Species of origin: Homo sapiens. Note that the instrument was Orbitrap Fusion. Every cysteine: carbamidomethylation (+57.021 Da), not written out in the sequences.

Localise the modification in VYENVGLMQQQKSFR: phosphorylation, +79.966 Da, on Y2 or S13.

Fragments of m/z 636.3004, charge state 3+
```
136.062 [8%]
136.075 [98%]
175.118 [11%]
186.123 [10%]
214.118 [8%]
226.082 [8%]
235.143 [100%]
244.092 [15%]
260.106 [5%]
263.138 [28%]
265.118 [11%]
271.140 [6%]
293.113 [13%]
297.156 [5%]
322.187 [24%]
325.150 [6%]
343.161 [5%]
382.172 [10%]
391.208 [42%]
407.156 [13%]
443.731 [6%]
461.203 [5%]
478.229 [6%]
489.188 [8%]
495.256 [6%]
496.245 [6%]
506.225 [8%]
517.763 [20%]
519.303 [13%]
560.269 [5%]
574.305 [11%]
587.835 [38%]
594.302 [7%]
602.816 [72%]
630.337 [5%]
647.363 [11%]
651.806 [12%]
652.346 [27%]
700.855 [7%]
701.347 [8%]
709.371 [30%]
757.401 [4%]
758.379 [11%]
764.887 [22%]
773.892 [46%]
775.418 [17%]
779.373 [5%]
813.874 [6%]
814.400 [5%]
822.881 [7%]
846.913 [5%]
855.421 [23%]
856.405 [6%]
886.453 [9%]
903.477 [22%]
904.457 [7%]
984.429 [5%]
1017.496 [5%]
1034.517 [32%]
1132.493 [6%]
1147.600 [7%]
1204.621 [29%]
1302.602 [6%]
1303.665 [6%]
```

The peptide is VYENVGLMQQQKS[Phospho]FR; the site is S13. Localization to S13 is in line with b2 at 263.138, y10^2 at 651.806 and y12^2 at 758.379; localization to Y2 is not.

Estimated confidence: confident, 99%
Peak assignments:
175.12,y1
322.19,y2
489.19,y3
1132.49,y8
1302.60,y10
651.81,y10^2
701.35,y11^2
758.38,y12^2
822.88,y13^2
263.14,b2
506.23,b4
775.42,b7
1034.52,b9
391.21,y3-H3PO4
519.30,y4-H3PO4
647.36,y5-H3PO4
903.48,y7-H3PO4
984.43,y7-NH3
517.76,y8-H3PO4^2
1147.60,y9-H3PO4
574.31,y9-H3PO4^2
1204.62,y10-H3PO4
602.82,y10-H3PO4^2
1303.67,y11-H3PO4
652.35,y11-H3PO4^2
709.37,y12-H3PO4^2
773.89,y13-H3PO4^2
813.87,y13-H2O^2
757.40,b7-H2O
1017.50,b9-NH3
700.86,b12-H2O^2
235.14,a2
478.23,a4
186.12,int NV-CO
214.12,int NV
226.08,int EN-H2O
244.09,int EN
260.11,int MQ
265.12,int YE-CO
271.14,int NVG
293.11,int YE
325.15,int ENV-H2O
343.16,int ENV
407.16,int YEN
136.08,imm. Y